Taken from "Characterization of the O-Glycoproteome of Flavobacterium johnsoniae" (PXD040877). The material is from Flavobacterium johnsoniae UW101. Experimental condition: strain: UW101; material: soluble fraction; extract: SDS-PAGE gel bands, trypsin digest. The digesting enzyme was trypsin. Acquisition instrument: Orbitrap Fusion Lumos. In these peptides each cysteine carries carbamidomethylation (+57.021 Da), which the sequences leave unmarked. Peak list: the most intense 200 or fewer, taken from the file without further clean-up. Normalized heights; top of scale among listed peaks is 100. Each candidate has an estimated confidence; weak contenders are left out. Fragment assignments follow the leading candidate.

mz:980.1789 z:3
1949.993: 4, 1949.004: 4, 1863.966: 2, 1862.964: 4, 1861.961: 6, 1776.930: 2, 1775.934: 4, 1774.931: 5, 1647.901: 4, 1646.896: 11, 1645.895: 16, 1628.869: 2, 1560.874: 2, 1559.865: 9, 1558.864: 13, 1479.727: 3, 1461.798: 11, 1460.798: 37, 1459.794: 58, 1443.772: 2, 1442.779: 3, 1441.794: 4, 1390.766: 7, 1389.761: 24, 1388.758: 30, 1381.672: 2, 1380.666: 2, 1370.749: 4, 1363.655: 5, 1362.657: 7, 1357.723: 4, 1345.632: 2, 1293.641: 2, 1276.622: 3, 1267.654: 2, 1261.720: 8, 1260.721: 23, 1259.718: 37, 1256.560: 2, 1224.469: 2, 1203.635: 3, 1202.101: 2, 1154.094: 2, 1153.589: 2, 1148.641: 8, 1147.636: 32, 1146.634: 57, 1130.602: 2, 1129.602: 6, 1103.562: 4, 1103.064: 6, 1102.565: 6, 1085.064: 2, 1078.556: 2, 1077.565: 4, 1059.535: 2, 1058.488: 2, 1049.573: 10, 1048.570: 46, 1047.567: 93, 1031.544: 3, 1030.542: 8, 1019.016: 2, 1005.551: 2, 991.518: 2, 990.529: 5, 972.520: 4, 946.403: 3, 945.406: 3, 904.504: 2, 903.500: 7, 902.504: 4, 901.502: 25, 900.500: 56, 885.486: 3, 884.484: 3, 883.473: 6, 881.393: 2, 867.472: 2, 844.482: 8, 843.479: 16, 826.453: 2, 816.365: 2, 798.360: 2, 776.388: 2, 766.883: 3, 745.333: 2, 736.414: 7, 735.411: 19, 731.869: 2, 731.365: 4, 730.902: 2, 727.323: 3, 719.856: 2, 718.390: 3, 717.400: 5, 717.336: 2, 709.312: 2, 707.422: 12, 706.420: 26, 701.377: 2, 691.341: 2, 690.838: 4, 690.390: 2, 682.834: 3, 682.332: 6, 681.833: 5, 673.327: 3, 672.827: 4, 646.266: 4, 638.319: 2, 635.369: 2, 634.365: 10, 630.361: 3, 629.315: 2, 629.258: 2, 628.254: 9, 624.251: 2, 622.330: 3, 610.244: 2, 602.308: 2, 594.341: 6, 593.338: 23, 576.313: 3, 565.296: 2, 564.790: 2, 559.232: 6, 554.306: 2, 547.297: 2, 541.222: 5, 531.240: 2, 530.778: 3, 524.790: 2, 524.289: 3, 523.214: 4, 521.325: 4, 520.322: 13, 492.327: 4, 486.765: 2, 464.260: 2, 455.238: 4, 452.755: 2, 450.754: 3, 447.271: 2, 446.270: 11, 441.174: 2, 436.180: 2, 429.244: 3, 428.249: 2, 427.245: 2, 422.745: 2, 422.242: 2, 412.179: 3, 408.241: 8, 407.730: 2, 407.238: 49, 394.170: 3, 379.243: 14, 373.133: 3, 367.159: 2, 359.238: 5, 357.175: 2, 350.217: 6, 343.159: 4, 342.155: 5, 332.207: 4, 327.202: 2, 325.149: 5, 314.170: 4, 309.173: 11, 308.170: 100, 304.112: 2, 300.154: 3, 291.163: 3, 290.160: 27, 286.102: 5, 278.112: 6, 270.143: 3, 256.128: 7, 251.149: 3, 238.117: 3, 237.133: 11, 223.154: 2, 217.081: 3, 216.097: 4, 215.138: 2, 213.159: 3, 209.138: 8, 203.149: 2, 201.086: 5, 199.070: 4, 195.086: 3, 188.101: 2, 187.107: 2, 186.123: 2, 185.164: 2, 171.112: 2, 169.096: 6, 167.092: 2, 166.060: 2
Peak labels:
* 167.092 = int(GH-CO)
* 169.096 = int(PA)
* 171.112 = b2
* 185.164 = int(VI-CO)
* 186.123 = y1-NH3
* 187.107 = int(SV)
* 188.101 = int(NT-CO)
* 195.086 = int(GH)
* 199.070 = int(SE-H2O)
* 201.086 = int(AE)
* 203.149 = y1
* 209.138 = int(HV-CO)
* 213.159 = int(VI)
* 216.097 = int(NT)
* 217.081 = int(SE)
* 223.154 = int(IH-CO)
* 237.133 = int(HV)
* 238.117 = int(PAS-H2O)
* 251.149 = int(IH)
* 256.128 = int(PAS)
* 270.143 = int(TPA)
* 286.102 = int(SSE-H2O)
* 290.160 = b3-H2O
* 291.163 = b3-H2O isotope
* 300.154 = int(VAE)
* 304.112 = int(SSE)
* 308.170 = b3
* 309.173 = b3 isotope
* 314.170 = int(AEL)
* 327.202 = int(VIN)
* 342.155 = int(FGH)
* 343.159 = int(PASS)
* 350.217 = int(IHV)
* 357.175 = int(TPAS)
* 359.238 = y3
* 379.243 = a4
* 407.238 = b4
* 407.730 = b8-H2O++
* 408.241 = b4 isotope
* 422.242 = y7++
* 422.745 = y7++ isotope
* 428.249 = int(VINT)
* 429.244 = y4-NH3
* 446.270 = y4
* 447.271 = y4 isotope
* 450.754 = y8++
* 455.238 = int(FGHL)
* 464.260 = int(HVIN)
* 486.765 = b10-H2O++
* 492.327 = a5
* 520.322 = b5
* 521.325 = b5 isotope
* 524.289 = y9++
* 524.790 = y9++ isotope
* 559.232 = int(PASSSE)
* 576.313 = y5-NH3
* 593.338 = y5
* 594.341 = y5 isotope
* 630.361 = y11++
* 634.365 = b6
* 635.369 = b6 isotope
* 638.319 = b13-H2O++
* 681.833 = b14-H2O++
* 682.332 = b14-H2O++ isotope
* 682.834 = b14-H2O++ 2nd isotope
* 690.838 = b14++
* 691.341 = b14++ isotope
* 706.420 = y6
* 707.422 = y6 isotope
* 717.400 = b7-H2O
* 718.390 = b7-NH3
* 731.365 = b15-H2O++
* 731.869 = b15-H2O++ isotope
* 735.411 = b7
* 736.414 = b7 isotope
* 766.883 = b16-H2O++
* 826.453 = y7-NH3
* 843.479 = y7
* 844.482 = y7 isotope
* 883.473 = y8-NH3
* 884.484 = y8-NH3 isotope
* 885.486 = y8-NH3 2nd isotope
* 900.500 = y8
* 901.502 = y8 isotope
* 902.504 = y8 2nd isotope
* 903.500 = b9
* 904.504 = b9 isotope
* 972.520 = b10-H2O
* 990.529 = b10
* 1030.542 = y9-NH3
* 1031.544 = y9-NH3 isotope
* 1047.567 = y9
* 1048.570 = y9 isotope
* 1049.573 = a11
* 1077.565 = b11
* 1102.565 = y21++
* 1103.064 = y21++ isotope
* 1103.562 = y21++ 2nd isotope
* 1129.602 = y10-NH3
* 1130.602 = y10-NH3 isotope
* 1146.634 = y10
* 1147.636 = y10 isotope
* 1148.641 = y10 2nd isotope
* 1259.718 = y11
* 1260.721 = y11 isotope
* 1261.720 = y11 2nd isotope
* 1293.641 = b13
* 1362.657 = b14-H2O
* 1363.655 = b14-H2O isotope
* 1370.749 = y12-H2O
* 1380.666 = b14
* 1381.672 = b14 isotope
* 1388.758 = y12
* 1389.761 = y12 isotope
* 1390.766 = y12 2nd isotope
* 1441.794 = y13-H2O
* 1442.779 = y13-NH3
* 1443.772 = y13-NH3 isotope
* 1459.794 = y13
* 1460.798 = y13 isotope
* 1461.798 = y13 2nd isotope
* 1479.727 = b15
* 1558.864 = y14
* 1559.865 = y14 isotope
* 1560.874 = y14 2nd isotope
* 1628.869 = y15-NH3
* 1645.895 = y15
* 1646.896 = y15 isotope
* 1647.901 = y15 2nd isotope
* 1774.931 = y16
* 1775.934 = y16 isotope
* 1776.930 = y16 2nd isotope
* 1861.961 = y17
* 1862.964 = y17 isotope
* 1863.966 = y17 2nd isotope
* 1949.004 = y18
* 1949.993 = y18 isotope
Peptide: GIHVINTPASSSESVAELVFGHLFSGVR(me2), probability 90%
Chemical formula: C132H208N36O40
Calculated monoisotopic mass: 2937.5349 Da
Matched intensity: 89%
Bonds covered: 24 of 27
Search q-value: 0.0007
From protein: D-isomer specific 2-hydroxyacid dehydrogenase, NAD-binding (Fjoh_2461, A5FH27)
Residues: 87-114
Organism: Flavobacterium johnsoniae
Observed mass: 2937.515 Da
Residues the ladder does not order: G1-I2, P8-A9, G26-V27